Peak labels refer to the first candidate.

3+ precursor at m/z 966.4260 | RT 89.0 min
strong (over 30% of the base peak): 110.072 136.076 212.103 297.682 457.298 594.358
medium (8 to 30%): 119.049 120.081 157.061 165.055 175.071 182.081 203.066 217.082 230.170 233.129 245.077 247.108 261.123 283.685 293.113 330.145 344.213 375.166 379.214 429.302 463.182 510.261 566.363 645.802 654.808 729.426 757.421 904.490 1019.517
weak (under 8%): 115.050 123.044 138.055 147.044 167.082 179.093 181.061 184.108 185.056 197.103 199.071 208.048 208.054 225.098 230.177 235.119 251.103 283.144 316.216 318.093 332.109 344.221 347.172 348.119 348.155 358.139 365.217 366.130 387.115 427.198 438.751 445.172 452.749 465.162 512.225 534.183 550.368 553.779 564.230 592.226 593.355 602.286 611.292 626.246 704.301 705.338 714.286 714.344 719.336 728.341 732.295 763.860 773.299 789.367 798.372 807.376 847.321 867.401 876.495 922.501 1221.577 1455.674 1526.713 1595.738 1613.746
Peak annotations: 182.081 [y(1) +Y], 773.299 [y(6)], 344.213 [b(1) +[+229.1629]-N], 457.298 [b(2) +L], 594.358 [b(3) +H], 297.682 [b(3)²⁺], 757.421 [b(4) +Y], 379.214 [b(4)²⁺], 904.490 [b(5) +F], 452.749 [b(5)²⁺], 1019.517 [b(6) +N[+0.9840]], 510.261 [b(6)²⁺], 553.779 [b(7)²⁺ +S], 1221.577 [b(8) +D], 611.292 [b(8)²⁺], 654.808 [b(9)²⁺ +S], 1455.674 [b(10) +F], 728.341 [b(10)²⁺], 1526.713 [b(11) +A], 763.860 [b(11)²⁺], 1613.746 [b(12) +S], 807.376 [b(12)²⁺], 293.113 [y(2)-H2O], 602.286 [b(8)-H2O²⁺], 645.802 [b(9)-H2O²⁺], 719.336 [b(10)-H2O²⁺], 1595.738 [b(12)-H2O], 798.372 [b(12)-H2O²⁺], 867.401 [b(13)-NH3²⁺], 316.216 [a(1)], 429.302 [a(2)], 566.363 [a(3)], 729.426 [a(4)], 876.495 [a(5)], 175.071 [int. N[+0.9840]S-CO], 184.108 [int. PN-CO], 185.056 [int. N[+0.9840]S-H2O], 197.103 [int. SH-CO], 203.066 [int. N[+0.9840]S], 212.103 [int. PN], 217.082 [int. DE-CO], 225.098 [int. SH], 233.129 [int. YP-CO], 235.119 [int. HP], 245.077 [int. DE], 251.103 [int. YS], 261.123 [int. YP], 318.093 [int. N[+0.9840]SD], 330.145 [int. PYS-H2O], 332.109 [int. SDE], 348.119 [int. YSD-H2O], 348.155 [int. PYS], 366.130 [int. YSD], 375.166 [int. PNY], 463.182 [int. PYSD], 465.162 [int. FN[+0.9840]SD], 512.225 [int. HPNY], 592.226 [int. PYSDE], 110.072 [imm H], 120.081 [imm F], 136.076 [imm Y], 230.170 [whole tag]
Best match: [+229.1629]-NLHYFN[+0.9840]SDSFASHPNYPYSDEY
Match confidence: 0.99
Modified residues: a TMT 6/10/11-plex tag on the N-terminus and deamidation on N6 | Formula: C130[13C]4H174N29[15N]O43 | Intensity explained: 82% | Species: Homo sapiens | Residues the ladder does not order: H13-Y16, P17-E21

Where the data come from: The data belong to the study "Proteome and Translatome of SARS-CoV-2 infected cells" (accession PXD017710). The sample was obtained from Homo sapiens. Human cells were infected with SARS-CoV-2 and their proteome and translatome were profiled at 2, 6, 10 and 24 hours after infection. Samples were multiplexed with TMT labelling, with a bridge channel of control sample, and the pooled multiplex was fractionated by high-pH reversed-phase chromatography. Sample details: run type: fraction series; material: cells; fraction: 7. Peptides were generated by digestion with trypsin. Acquisition: HCD on Q Exactive HF.